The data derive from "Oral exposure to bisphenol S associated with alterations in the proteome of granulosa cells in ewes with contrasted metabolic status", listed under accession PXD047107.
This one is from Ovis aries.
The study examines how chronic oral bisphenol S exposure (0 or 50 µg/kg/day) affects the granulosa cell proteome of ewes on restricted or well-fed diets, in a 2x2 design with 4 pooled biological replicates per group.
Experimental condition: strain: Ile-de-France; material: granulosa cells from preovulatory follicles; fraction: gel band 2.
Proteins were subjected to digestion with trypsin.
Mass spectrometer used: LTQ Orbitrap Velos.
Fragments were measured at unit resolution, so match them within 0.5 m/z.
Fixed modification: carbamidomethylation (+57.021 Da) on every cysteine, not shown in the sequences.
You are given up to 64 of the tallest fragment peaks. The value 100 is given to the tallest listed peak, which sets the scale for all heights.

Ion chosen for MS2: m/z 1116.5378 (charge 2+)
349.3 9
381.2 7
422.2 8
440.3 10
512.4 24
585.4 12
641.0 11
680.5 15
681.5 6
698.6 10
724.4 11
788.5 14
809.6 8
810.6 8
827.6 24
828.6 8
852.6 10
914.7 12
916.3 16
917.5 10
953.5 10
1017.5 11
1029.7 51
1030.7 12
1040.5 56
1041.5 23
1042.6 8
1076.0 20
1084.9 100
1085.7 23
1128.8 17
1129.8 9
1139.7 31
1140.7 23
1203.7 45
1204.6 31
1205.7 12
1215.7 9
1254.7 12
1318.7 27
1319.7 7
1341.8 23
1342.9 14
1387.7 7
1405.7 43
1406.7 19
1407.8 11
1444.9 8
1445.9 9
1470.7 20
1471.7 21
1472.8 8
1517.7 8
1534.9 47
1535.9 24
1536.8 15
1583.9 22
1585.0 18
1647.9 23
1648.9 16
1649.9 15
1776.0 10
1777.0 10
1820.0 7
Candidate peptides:
1. SKIQKLESDVSTQM(ox)E(me)YCR | tentative
2. SKIQKLESDVSTQM(ox)EYCR(me) | tentative
Positional isomers that this scan does not fully resolve.
Neutral mass: 2231.061 Da
Labelled peaks for the leading candidate:
349.3 9 unknown
381.2 7 unknown
422.2 8 unknown
440.3 10 b4-NH3
512.4 24 unknown
585.4 12 b5
641.0 11 unknown
680.5 15 b6-H2O
681.5 6 unknown
698.6 10 b6
724.4 11 unknown
788.5 14 y5
809.6 8 b7-H2O
810.6 8 unknown
827.6 24 b7
828.6 8 b7 iso1
852.6 10 unknown
914.7 12 b8
916.3 16 unknown
917.5 10 unknown
953.5 10 unknown
1017.5 11 y7
1029.7 51 b9
1030.7 12 b9 iso1
1040.5 56 unknown
1041.5 23 unknown
1042.6 8 unknown
1076.0 20 unknown
1084.9 100 unknown
1085.7 23 unknown
1128.8 17 b10
1129.8 9 b10 iso1
1139.7 31 unknown
1140.7 23 unknown
1203.7 45 y9
1204.6 31 y9 iso1
1205.7 12 unknown
1215.7 9 b11
1254.7 12 unknown
1318.7 27 y10
1319.7 7 y10 iso1
1341.8 23 unknown
1342.9 14 unknown
1387.7 7 y11-H2O
1405.7 43 y11
1406.7 19 y11 iso1
1407.8 11 unknown
1444.9 8 b13
1445.9 9 unknown
1470.7 20 unknown
1471.7 21 unknown
1472.8 8 unknown
1517.7 8 y12-NH3
1534.9 47 y12
1535.9 24 y12 iso1
1536.8 15 unknown
1583.9 22 unknown
1585.0 18 unknown
1647.9 23 y13
1648.9 16 y13 iso1
1649.9 15 unknown
1776.0 10 y14
1777.0 10 y14 iso1
1820.0 7 unknown